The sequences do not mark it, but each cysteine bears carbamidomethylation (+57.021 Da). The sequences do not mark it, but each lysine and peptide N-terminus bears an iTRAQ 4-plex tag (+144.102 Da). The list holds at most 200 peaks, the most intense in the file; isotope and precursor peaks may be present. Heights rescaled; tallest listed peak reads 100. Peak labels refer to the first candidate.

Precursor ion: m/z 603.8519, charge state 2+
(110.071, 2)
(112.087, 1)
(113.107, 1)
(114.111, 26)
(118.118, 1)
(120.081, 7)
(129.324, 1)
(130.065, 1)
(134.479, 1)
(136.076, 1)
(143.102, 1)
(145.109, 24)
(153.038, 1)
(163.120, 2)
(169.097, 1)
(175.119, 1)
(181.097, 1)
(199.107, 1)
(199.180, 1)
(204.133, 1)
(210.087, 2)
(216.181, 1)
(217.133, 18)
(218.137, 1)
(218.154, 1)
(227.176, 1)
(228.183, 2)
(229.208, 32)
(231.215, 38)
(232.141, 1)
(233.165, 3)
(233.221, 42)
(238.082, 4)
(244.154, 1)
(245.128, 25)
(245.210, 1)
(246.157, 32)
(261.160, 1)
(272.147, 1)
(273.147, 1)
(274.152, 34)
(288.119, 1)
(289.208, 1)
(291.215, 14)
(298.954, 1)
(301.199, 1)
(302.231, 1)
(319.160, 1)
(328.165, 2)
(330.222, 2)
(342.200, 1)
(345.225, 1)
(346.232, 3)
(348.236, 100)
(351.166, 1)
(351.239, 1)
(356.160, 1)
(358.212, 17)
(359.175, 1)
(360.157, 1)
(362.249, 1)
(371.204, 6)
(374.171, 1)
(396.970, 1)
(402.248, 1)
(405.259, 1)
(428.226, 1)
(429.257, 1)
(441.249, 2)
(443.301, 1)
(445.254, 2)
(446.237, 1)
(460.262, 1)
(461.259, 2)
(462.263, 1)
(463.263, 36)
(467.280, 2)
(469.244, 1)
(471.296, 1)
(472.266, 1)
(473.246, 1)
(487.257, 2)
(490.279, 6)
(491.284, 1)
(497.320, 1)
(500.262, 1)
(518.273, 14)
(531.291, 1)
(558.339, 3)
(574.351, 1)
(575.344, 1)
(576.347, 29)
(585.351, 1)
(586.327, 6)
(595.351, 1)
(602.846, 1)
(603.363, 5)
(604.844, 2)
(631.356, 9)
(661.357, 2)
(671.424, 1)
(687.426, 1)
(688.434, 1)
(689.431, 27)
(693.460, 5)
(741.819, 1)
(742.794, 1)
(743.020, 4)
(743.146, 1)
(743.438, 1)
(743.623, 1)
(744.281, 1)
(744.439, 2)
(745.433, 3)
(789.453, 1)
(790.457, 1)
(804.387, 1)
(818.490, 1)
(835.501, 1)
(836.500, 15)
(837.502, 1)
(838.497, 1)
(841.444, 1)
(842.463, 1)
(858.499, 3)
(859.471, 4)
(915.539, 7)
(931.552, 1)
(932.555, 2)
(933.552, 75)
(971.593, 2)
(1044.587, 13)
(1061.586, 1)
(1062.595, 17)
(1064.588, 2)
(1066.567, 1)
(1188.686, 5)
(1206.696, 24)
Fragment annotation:
* 291.215 = y1
* 348.236 = y2
* 463.263 = y3
* 576.347 = y4
* 689.431 = y5
* 836.500 = y6
* 933.552 = y7
* 467.280 = y7^2
* 274.152 = b1
* 371.204 = b2
* 518.273 = b3
* 631.356 = b4
* 744.439 = b5
* 859.471 = b6
* 445.254 = y3-18
* 446.237 = y3-17
* 558.339 = y4-18
* 671.424 = y5-18
* 818.490 = y6-18
* 915.539 = y7-18
* 500.262 = b3-18
* 246.157 = a1
* 490.279 = a3
* 603.363 = a4
* 1206.696 = parent
* 199.180 = internal LI-28
* 217.133 = internal PF-28
* 227.176 = internal LI
* 233.165 = internal FL-28
* 245.128 = internal PF
* 261.160 = internal FL
* 342.200 = internal LID
* 358.212 = internal PFL
* 471.296 = internal PFLI
* 586.327 = internal PFLID
* 120.081 = Imm-F
* 145.109 = whole tag
* 114.111 = reporter ion
* 218.137 = internal PF-28 M+1
* 491.284 = a3 M+1
* 837.502 = y6 M+1
Assignment: EPFLIDGK (confidence 99%)
Modified residues: only the fixed ones
Monoisotopic mass: 1205.6900 Da
Cleavages seen: 7 of 7
Observed mass: 1205.689 Da

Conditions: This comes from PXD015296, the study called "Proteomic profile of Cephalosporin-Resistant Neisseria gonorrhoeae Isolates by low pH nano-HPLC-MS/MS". Species of origin: Neisseria gonorrhoeae. Conditions of this sample: material: cells; medium: GC agar; time: 20 h growth; extract: whole-cell lysate, tryptic peptides; itraq channels: reference strain ATCC 49226 (114) and three cephalosporin-resistant clinical isolates (115, 116, 117). The proteins underwent trypsin digestion. Instrument = Q Exactive.